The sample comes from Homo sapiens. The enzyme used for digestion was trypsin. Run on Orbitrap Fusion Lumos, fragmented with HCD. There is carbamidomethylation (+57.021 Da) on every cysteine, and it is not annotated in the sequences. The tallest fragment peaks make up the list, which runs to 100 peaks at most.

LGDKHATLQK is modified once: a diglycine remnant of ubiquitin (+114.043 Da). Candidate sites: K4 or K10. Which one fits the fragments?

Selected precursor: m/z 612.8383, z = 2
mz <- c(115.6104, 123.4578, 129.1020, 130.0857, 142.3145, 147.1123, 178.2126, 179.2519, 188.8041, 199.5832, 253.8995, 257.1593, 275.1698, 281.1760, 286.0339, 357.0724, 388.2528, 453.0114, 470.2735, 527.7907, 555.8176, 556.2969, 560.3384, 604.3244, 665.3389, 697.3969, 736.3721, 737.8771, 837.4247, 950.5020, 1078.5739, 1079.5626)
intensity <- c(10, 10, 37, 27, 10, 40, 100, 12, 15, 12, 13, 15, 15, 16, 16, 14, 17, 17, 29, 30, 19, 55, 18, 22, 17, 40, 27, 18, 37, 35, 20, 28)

Putting the modification on K4 matches y1 at 147.1123, y6 at 697.3969 and b7 at 837.4247; putting it on K10 does not. The residue carrying it is K4: LGDK[GG]HATLQK.

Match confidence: 99%
Peak labels: {"y1": 147.1123, "y2": 275.1698, "y3": 388.2528, "y5": 560.3384, "y6": 697.3969, "y7 2+": 470.2735, "y8 2+": 527.7907, "y9 2+": 556.2969, "b5": 665.3389, "b6": 736.3721, "b7": 837.4247, "b8": 950.5020, "b9": 1078.5739, "y1-H2O": 129.1020, "y1-NH3": 130.0857, "y2-H2O": 257.1593, "parent-NH3 2+": 604.3244}